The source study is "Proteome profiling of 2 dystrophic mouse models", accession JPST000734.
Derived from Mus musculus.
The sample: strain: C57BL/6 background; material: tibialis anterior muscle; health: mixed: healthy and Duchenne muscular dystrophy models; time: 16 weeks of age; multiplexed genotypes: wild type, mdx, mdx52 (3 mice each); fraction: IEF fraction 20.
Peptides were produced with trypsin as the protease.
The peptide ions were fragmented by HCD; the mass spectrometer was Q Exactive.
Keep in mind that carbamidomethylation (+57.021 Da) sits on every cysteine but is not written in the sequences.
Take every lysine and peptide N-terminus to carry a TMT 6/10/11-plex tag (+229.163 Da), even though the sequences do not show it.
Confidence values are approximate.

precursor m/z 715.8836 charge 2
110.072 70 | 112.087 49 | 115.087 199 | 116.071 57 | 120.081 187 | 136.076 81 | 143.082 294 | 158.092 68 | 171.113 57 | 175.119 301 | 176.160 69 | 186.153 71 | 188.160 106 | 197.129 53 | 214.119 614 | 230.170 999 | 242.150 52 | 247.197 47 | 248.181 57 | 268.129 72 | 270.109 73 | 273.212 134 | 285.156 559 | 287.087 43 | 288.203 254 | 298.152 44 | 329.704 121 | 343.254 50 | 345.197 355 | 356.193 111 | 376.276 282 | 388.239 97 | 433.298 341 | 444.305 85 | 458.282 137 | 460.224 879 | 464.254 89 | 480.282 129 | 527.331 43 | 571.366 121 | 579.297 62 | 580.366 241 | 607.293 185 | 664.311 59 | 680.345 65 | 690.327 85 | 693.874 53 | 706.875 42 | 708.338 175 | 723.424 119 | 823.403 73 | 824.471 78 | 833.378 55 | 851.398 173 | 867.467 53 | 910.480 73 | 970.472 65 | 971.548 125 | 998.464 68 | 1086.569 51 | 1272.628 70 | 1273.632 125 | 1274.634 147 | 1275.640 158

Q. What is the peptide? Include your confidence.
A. DDFTE[Methyl]FGK
Confidence in the match: fairly high, 90%

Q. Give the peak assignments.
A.
376.28 → y1
433.30 → y2
580.37 → y3
723.42 → y4
824.47 → y5
971.55 → y6
1086.57 → y7
345.20 → b1
460.22 → b2
607.29 → b3
708.34 → b4
851.40 → b5
998.46 → b6
690.33 → b4-18
579.30 → a3
680.35 → a4
823.40 → a5
970.47 → a6
706.88 → precursor-18^2+
120.08 → imm(F)
230.17 → whole tag

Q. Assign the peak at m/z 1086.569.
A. m/z 1086.569 is assigned as y7, that is, the last 7 residues (DFTEFGK), charge 1+.

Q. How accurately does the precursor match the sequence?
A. Taking 715.8820 as the calculated m/z, the error equals +2.2 ppm.

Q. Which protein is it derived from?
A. Eukaryotic translation initiation factor 3 subunit J-A (Eif3j1, Q3UGC7), residues 157 to 164; the same sequence is also encoded elsewhere (other genes: 2).